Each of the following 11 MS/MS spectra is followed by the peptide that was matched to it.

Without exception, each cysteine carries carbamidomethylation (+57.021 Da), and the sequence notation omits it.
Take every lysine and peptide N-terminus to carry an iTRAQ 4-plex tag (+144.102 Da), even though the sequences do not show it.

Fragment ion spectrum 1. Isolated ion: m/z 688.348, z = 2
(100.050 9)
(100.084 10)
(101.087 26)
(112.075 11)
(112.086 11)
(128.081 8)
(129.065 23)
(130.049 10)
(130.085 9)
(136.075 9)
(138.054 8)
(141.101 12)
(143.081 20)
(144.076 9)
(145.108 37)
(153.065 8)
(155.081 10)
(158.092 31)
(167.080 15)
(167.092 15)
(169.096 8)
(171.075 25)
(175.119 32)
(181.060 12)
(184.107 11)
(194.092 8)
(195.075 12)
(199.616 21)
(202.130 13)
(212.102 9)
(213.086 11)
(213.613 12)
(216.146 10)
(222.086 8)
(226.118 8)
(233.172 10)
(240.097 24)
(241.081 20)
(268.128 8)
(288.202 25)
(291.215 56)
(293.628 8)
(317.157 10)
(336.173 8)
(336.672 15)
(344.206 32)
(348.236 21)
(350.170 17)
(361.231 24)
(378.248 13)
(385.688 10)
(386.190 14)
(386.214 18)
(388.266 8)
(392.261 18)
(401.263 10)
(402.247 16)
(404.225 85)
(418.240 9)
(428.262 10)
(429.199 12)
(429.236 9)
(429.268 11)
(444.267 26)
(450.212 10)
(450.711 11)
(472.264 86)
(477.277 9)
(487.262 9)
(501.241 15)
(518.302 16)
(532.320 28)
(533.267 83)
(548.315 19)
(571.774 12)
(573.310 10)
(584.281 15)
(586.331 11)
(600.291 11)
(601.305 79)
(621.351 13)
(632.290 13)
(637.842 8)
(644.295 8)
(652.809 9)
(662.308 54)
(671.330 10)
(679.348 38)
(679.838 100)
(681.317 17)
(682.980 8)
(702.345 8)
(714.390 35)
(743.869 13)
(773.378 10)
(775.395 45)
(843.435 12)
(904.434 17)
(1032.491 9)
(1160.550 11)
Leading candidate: AQQELEEQTR
Chance of being right: 0.99
Molecular formula: C53[13C]3H94N17[15N]O22 | Monoisotopic mass: 1374.6861 Da
Fragment matches:
- 112.086: immonium R-17
- 145.108: tag ion
- 158.092: y1-17
- 175.119: y1
- 216.146: b1
- 344.206: b2
- 386.214: y3-18
- 404.225: y3
- 444.267: a3
- 472.264: b3
- 533.267: y4
- 571.774: y9-18^2
- 573.310: a4
- 584.281: b4-17
- 601.305: b4
- 644.295: y5-18
- 662.308: y5
- 679.348: p-18^2
- 679.838: p-17^2
- 714.390: b5
- 775.395: y6
- 843.435: b6
- 904.434: y7
- 1032.491: y8
- 1160.550: y9

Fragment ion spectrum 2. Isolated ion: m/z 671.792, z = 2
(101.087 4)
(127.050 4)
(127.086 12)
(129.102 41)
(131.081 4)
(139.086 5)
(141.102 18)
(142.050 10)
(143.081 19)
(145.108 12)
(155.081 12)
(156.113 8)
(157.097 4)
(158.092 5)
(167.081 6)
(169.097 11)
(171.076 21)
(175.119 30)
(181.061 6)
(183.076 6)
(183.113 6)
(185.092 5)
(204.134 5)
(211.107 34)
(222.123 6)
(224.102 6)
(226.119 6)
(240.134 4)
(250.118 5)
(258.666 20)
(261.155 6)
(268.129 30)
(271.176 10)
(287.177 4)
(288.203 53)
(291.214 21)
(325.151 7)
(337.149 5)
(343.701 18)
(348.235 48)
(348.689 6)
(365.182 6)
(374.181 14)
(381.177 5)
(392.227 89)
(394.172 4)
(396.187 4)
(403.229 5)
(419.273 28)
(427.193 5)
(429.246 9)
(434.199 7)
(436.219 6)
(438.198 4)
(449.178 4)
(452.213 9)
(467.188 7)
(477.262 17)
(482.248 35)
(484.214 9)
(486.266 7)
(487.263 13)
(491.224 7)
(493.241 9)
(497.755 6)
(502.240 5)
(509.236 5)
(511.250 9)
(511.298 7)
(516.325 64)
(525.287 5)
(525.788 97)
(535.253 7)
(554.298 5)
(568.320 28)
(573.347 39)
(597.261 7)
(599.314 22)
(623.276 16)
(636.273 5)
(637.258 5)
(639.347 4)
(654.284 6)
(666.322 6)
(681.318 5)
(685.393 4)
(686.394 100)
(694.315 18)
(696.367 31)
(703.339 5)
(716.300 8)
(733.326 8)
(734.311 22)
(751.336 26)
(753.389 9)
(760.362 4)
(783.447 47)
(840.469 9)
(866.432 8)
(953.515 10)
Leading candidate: NDQCYDDIR
Chance of being right: 0.90
Molecular formula: C51[13C]3H83N16[15N]O21S | Monoisotopic mass: 1341.5741 Da
Fragment matches:
- 145.108: tag ion
- 158.092: y1-17
- 175.119: y1
- 271.176: y2-17
- 288.203: y2
- 374.181: b2
- 403.229: y3
- 502.240: b3
- 681.318: y5

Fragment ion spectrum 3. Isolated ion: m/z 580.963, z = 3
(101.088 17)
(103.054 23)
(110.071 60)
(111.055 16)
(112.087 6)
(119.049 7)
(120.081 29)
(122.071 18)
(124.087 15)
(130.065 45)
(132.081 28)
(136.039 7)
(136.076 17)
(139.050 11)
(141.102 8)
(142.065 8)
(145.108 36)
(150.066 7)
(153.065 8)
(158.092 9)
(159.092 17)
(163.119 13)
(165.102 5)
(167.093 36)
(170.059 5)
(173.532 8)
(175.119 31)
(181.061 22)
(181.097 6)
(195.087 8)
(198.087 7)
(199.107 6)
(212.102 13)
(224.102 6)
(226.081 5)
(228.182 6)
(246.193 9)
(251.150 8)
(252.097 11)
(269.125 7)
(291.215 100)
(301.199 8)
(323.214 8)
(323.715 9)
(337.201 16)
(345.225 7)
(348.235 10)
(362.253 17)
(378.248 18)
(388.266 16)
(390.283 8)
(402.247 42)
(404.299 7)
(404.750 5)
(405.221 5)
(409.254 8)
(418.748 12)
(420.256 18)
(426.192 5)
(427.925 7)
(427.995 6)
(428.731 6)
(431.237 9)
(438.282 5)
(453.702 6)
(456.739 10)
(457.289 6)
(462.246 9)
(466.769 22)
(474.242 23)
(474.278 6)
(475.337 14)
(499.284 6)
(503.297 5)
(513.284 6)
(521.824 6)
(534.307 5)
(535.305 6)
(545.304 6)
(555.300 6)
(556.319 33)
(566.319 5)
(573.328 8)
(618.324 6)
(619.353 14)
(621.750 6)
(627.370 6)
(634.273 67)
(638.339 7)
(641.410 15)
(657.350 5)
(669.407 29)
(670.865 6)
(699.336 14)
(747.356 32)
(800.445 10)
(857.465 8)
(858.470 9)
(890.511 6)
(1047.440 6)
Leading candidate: VTPNLMGHLCGNQR
Chance of being right: 0.99
Molecular formula: C69[13C]3H121N24[15N]O21S2 | Monoisotopic mass: 1739.8681 Da
Fragment matches:
- 110.071: immonium H
- 112.087: immonium R-17
- 145.108: tag ion
- 158.092: y1-17
- 175.119: y1
- 345.225: b2
- 474.242: y4
- 545.304: b9-18^2
- 556.319: b4
- 634.273: y5
- 641.410: a5
- 669.407: b5
- 747.356: y6
- 800.445: b6
- 857.465: b7
- 858.470: b7+i

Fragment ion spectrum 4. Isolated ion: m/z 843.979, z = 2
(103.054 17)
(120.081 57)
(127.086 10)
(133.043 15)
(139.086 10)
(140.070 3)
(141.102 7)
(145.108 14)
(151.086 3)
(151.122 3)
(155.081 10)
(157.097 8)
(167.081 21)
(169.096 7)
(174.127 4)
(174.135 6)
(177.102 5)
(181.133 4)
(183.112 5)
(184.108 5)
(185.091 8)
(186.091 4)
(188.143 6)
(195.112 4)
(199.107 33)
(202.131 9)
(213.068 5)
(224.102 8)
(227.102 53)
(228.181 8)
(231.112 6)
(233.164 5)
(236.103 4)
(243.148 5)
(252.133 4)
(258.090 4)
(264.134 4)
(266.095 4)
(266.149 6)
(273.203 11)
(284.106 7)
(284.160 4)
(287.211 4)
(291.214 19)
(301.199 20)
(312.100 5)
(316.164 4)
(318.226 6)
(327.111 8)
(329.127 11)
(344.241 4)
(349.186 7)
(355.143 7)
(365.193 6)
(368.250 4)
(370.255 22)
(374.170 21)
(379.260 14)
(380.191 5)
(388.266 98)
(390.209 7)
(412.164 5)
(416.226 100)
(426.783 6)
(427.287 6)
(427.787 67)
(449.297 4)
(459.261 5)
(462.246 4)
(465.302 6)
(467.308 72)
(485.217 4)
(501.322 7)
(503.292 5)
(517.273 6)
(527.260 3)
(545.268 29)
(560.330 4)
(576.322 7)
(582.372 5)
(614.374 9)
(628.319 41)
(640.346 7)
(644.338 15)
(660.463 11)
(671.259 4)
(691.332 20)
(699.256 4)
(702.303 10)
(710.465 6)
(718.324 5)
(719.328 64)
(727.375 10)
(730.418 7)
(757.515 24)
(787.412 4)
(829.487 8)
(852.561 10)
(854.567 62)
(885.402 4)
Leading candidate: GVDEVTIVNILTNR
Chance of being right: 0.99
Molecular formula: C70[13C]3H127N20[15N]O24 | Monoisotopic mass: 1685.9434 Da
Fragment matches:
- 145.108: tag ion
- 174.135: a1
- 202.131: b1
- 273.203: a2
- 301.199: b2
- 390.209: y3
- 416.226: b3
- 503.292: y4
- 517.273: a4
- 527.260: b4-18
- 545.268: b4
- 644.338: b5
- 727.375: b6-18
- 730.418: y6
- 829.487: y7

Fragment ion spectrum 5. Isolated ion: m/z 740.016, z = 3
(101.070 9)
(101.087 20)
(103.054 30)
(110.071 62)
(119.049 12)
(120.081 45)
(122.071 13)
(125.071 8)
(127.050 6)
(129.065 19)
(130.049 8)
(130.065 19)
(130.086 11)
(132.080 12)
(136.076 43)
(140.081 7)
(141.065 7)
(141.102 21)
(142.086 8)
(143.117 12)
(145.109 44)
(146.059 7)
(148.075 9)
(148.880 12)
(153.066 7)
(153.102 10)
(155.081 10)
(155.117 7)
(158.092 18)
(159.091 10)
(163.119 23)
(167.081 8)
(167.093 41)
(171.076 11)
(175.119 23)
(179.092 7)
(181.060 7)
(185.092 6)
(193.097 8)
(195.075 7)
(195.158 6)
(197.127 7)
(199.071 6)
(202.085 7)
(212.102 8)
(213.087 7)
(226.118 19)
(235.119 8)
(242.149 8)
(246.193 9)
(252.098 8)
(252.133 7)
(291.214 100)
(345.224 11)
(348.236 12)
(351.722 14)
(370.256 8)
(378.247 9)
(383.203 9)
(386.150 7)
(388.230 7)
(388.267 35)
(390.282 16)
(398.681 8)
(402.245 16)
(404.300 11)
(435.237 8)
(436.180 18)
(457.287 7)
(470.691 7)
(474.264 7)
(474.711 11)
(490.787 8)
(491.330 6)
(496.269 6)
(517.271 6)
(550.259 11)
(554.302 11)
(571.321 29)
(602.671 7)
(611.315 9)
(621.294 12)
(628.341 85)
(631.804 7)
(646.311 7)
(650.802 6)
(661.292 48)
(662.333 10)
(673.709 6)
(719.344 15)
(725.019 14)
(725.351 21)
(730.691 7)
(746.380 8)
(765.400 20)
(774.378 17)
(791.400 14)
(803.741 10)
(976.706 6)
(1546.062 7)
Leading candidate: MCPQLQQYEMHGPEGLR
Chance of being right: 0.99
Molecular formula: C91[13C]3H148N27[15N]O28S3 | Monoisotopic mass: 2217.0251 Da
Fragment matches:
- 101.070: immonium Q
- 110.071: immonium H
- 136.076: immonium Y
- 145.109: tag ion
- 158.092: y1-17
- 175.119: y1
- 345.224: y3
- 383.203: y7^2
- 386.150: int. CPQ
- 436.180: b2
- 474.264: y4
- 571.321: y5
- 611.315: y6-17
- 628.341: y6
- 661.292: b4
- 746.380: a5
- 765.400: y7
- 774.378: b5

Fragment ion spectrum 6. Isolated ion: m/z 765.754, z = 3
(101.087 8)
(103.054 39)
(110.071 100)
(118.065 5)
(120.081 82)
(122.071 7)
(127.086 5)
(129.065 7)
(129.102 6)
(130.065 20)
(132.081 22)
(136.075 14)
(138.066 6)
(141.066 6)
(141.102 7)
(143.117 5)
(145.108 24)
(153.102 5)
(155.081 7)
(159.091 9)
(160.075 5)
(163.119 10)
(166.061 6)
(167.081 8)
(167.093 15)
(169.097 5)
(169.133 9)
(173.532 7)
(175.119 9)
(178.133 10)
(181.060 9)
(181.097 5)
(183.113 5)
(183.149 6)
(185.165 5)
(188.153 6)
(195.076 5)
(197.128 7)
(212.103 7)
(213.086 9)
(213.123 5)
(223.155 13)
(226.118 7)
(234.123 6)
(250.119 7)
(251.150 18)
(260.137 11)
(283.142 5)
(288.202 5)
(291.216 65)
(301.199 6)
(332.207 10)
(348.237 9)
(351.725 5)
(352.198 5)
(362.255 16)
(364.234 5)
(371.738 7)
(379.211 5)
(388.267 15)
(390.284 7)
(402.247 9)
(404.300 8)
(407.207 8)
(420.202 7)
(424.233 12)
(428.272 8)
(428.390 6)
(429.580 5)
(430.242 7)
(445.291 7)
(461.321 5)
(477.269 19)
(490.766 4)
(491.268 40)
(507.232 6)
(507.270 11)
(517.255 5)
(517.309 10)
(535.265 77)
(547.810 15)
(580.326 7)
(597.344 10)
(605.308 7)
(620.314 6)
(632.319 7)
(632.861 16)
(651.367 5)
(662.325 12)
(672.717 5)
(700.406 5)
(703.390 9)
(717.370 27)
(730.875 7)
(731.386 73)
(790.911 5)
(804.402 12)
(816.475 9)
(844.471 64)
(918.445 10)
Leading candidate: DFQPVLHLVALNSPLSGGMR
Chance of being right: 0.99
Molecular formula: C100[13C]3H167N28[15N]O28S | Monoisotopic mass: 2294.2327 Da
Fragment matches:
- 110.071: immonium H
- 120.081: immonium F
- 145.108: tag ion
- 169.133: int. PV-28
- 175.119: y1
- 197.128: int. PV
- 223.155: int. LH-28
- 226.118: int. QP
- 251.150: int. LH
- 260.137: b1
- 364.234: int. LHL
- 379.211: a2
- 407.207: b2
- 420.202: y4
- 491.268: b7^2
- 507.232: y5
- 507.270: a3
- 517.255: b3-18
- 535.265: b3
- 547.810: b8^2
- 597.344: b9^2
- 620.314: y6
- 632.319: b4
- 632.861: b10^2
- 703.390: a5
- 717.370: y7
- 731.386: b5
- 804.402: y8
- 816.475: a6
- 844.471: b6
- 918.445: y9

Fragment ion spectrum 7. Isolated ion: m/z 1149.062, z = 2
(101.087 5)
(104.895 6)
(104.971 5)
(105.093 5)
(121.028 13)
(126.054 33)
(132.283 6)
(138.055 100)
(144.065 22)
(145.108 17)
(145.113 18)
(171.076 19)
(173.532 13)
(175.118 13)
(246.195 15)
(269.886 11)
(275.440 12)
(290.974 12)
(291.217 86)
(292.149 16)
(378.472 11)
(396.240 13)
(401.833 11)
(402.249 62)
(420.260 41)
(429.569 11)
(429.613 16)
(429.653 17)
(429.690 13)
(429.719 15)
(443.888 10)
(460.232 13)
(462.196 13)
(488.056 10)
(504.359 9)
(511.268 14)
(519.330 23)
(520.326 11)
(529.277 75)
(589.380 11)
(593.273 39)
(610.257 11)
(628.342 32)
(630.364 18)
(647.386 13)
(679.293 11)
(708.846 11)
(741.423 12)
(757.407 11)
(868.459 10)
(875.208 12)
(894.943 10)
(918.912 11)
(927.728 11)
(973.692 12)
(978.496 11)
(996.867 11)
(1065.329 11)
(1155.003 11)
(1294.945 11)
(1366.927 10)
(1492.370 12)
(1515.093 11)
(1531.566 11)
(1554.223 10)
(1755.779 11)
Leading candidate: M[+15.9949]VSDINNAWGCLEQVEK
Chance of being right: 0.90
Molecular formula: C92[13C]6H157N25[15N]2O32S2 | Monoisotopic mass: 2296.1071 Da
Fragment matches:
- 291.217: y1
- 292.149: b1
- 402.249: y2-18
- 420.260: y2
- 460.232: b3-18
- 519.330: y3
- 529.277: b4-64
- 593.273: b4
- 630.364: y4-17
- 647.386: y4

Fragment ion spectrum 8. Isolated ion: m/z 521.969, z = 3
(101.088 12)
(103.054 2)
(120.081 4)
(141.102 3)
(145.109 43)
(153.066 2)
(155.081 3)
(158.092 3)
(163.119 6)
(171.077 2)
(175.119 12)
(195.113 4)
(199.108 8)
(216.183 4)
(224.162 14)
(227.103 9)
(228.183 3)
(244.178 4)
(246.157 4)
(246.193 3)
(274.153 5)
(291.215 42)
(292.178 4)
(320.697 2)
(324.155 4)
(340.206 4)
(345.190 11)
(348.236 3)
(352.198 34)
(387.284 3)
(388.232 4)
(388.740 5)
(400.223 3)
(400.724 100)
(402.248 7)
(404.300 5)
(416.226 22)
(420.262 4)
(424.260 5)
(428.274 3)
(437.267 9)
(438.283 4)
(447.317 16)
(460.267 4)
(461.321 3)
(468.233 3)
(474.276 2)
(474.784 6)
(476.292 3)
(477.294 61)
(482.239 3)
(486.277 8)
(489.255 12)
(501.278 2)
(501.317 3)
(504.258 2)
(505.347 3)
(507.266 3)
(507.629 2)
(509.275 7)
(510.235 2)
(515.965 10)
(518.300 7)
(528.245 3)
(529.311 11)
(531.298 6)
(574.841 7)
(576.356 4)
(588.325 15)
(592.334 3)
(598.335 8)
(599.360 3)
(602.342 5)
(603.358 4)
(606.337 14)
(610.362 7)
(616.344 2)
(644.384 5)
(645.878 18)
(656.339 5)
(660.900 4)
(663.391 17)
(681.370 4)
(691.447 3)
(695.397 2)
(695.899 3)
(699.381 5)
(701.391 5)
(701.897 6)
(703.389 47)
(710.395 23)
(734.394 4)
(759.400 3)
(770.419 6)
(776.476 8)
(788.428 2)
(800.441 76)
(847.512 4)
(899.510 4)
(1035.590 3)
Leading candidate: EAALSTALSEKR
Chance of being right: 0.99
Molecular formula: C61[13C]6H118N18[15N]2O22 | Monoisotopic mass: 1562.8872 Da
Fragment matches:
- 145.109: tag ion
- 158.092: y1-17
- 175.119: y1
- 224.162: y2^2
- 246.157: a1
- 274.153: b1
- 345.190: b2
- 388.232: a3
- 388.740: y5^2
- 416.226: b3
- 424.260: y6^2
- 447.317: y2
- 474.784: y7^2
- 501.317: a4
- 515.965: p-18^3
- 518.300: y8^2
- 529.311: b4
- 574.841: y9^2
- 576.356: y3
- 598.335: b5-18
- 610.362: y10^2
- 616.344: b5
- 645.878: y11^2
- 663.391: y4
- 695.397: b11^2
- 695.899: b11^2+i
- 699.381: b6-18
- 770.419: b7-18
- 776.476: y5
- 788.428: b7
- 847.512: y6
- 1035.590: y8

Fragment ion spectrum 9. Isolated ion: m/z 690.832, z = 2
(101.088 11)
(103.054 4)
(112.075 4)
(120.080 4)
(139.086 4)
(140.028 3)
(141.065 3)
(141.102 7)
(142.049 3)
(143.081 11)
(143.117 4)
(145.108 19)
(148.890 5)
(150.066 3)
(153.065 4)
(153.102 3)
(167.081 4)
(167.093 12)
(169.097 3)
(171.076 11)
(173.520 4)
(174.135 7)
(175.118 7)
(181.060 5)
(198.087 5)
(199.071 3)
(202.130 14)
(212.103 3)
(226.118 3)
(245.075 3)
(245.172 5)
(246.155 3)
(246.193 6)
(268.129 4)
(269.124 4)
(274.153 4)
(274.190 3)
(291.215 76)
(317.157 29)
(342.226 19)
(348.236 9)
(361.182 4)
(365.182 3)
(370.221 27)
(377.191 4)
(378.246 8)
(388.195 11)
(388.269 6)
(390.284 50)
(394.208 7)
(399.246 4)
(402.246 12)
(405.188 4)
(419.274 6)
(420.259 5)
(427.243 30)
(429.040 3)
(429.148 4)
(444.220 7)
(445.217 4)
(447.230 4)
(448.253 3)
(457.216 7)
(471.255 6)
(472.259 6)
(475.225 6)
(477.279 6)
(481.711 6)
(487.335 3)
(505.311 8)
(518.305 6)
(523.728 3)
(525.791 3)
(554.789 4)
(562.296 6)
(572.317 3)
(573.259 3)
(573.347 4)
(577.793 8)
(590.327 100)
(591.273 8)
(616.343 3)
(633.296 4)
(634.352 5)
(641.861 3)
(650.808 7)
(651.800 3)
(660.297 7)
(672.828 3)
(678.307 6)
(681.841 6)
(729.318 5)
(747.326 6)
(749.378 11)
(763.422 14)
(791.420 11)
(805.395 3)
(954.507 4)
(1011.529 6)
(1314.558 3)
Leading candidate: GDASTGWNSVSR
Chance of being right: 0.90
Molecular formula: C54[13C]3H89N18[15N]O21 | Monoisotopic mass: 1379.6551 Da
Fragment matches:
- 145.108: tag ion
- 174.135: a1
- 175.118: y1
- 202.130: b1
- 317.157: b2
- 388.195: b3
- 445.217: y8-17^2
- 447.230: a4
- 448.253: y4
- 457.216: b4-18
- 475.225: b4
- 562.296: y5
- 633.296: b6
- 805.395: y7

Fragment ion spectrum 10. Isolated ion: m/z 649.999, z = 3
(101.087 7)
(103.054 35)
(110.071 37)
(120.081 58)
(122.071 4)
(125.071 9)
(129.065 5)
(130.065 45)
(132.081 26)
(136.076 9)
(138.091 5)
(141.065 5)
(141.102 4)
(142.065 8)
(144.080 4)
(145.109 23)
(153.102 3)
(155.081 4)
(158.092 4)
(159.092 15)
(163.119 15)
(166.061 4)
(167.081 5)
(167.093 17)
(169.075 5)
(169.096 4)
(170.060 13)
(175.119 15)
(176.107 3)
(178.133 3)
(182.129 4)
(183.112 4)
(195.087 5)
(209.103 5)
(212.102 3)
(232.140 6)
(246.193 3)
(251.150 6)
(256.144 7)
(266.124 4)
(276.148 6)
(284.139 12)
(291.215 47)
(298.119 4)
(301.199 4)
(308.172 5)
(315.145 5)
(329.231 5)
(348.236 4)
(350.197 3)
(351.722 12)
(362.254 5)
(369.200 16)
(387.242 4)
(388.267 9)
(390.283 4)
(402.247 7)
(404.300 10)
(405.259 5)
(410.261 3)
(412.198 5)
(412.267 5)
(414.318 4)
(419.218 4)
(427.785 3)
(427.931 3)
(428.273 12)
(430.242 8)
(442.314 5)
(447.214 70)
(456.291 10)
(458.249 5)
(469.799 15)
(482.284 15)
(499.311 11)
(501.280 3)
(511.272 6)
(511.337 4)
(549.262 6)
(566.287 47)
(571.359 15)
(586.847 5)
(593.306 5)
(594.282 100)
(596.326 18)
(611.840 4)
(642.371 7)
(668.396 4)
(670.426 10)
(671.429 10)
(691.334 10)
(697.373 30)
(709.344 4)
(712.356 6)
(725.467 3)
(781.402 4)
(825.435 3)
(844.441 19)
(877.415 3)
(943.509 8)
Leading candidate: MGNFPWQVFTNIHGR
Chance of being right: 0.99
Molecular formula: C87[13C]3H130N25[15N]O21S | Monoisotopic mass: 1946.9696 Da
Fragment matches:
- 110.071: immonium H
- 120.081: immonium F
- 145.109: tag ion
- 158.092: y1-17
- 159.092: immonium W
- 175.119: y1
- 232.140: y2
- 276.148: b1
- 308.172: int. IHG
- 369.200: y3
- 412.198: int. PWQ
- 419.218: a3
- 447.214: b3
- 482.284: y4
- 566.287: a4
- 594.282: b4
- 596.326: y5
- 691.334: b5
- 697.373: y6
- 844.441: y7
- 877.415: b6
- 943.509: y8

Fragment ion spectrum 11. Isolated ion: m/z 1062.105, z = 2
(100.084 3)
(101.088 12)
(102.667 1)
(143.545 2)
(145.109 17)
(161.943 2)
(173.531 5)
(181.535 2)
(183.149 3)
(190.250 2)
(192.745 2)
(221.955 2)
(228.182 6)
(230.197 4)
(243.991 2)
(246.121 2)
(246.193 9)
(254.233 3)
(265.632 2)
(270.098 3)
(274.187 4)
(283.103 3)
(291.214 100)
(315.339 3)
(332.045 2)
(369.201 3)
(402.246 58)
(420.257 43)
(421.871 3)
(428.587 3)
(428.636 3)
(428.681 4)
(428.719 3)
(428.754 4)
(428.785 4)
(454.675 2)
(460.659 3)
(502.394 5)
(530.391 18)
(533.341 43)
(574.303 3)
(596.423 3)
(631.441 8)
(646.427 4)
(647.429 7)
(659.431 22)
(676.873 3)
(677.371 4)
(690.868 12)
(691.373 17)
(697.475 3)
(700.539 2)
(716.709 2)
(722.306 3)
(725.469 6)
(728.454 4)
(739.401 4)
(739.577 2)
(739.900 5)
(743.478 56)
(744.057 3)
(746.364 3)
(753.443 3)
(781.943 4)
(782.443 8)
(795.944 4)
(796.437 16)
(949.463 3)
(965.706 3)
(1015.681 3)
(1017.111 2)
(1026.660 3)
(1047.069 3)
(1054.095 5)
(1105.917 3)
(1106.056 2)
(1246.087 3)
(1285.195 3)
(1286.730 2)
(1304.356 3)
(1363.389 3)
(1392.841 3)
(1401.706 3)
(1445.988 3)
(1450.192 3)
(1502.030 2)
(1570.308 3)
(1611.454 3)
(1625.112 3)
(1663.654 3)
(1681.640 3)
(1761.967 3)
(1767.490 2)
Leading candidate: LKECCEKPLLEK
Chance of being right: 0.99
Molecular formula: C82[13C]12H163N21[15N]4O25S2 | Monoisotopic mass: 2122.1977 Da
Fragment matches:
- 145.109: tag ion
- 230.197: a1
- 274.187: y1-17
- 291.214: y1
- 402.246: y2-18
- 420.257: y2
- 502.394: a2
- 530.391: b2
- 533.341: y3
- 596.423: int. KPLL
- 631.441: a3
- 646.427: y4
- 659.431: b3
- 690.868: b7^2
- 691.373: b7^2+i
- 722.306: int. KECC
- 725.469: y5-18
- 739.401: b8^2
- 739.900: b8^2+i
- 743.478: y5
- 795.944: b9^2
- 1015.681: y6
- 1286.730: y8-18

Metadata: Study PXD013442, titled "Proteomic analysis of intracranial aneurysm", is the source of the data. Organism(s): Homo sapiens. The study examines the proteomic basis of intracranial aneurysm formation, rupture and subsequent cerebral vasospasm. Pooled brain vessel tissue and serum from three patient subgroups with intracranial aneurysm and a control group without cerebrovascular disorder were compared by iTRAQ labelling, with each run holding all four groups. Pooled tissue disrupted in liquid nitrogen, lysed in 0.5% SDS/100 mM TEAB, BCA assay; serum pooled and depleted with MARS-14 column; iTRAQ labelling; LC-MS/MS on LTQ Orbitrap. Sample conditions: material: brain vessel tissue; groups in itraq mix: control and three intracranial aneurysm subgroups (pooled). Protease: trypsin. The instrument in this experiment was LTQ Orbitrap; ions were fragmented by HCD.